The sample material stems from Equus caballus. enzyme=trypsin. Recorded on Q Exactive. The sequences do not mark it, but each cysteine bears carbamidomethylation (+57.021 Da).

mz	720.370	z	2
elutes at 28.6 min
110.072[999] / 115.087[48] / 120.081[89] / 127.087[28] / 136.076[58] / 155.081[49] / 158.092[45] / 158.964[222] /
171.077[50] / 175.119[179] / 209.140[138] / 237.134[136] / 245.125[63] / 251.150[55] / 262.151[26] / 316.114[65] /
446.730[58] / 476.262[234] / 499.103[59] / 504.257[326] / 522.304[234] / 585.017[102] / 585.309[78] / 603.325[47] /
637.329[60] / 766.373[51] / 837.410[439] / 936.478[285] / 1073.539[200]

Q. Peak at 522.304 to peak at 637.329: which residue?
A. With a residue mass of 115.027, aspartate (D) matches the gap of 115.025.

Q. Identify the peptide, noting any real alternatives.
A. [Gln->pyro-Glu]-QAALHVAEDFISR 99%

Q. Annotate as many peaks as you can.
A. y1 (175.119); y2 (262.151); y4 (522.304); y5 (637.329); y6 (766.373); y7 (837.410); y8 (936.478); y9 (1073.539); b5 (504.257); b6 (603.325); y1-NH3 (158.092); y2-NH3 (245.125); b6-H2O (585.309); a2 (155.081); a5 (476.262); int. HV-CO (209.140); int. HV (237.134); int. LH (251.150); int. AED (316.114); imm. H (110.072); imm. F (120.081)

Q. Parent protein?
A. Macrophage-capping protein (CAPG, A0A3Q2H7R9), residues 413 to 425.

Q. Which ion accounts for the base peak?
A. m/z 110.072 is due to imm. H, that is, the immonium ion of histidine.

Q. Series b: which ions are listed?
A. b5 and b6.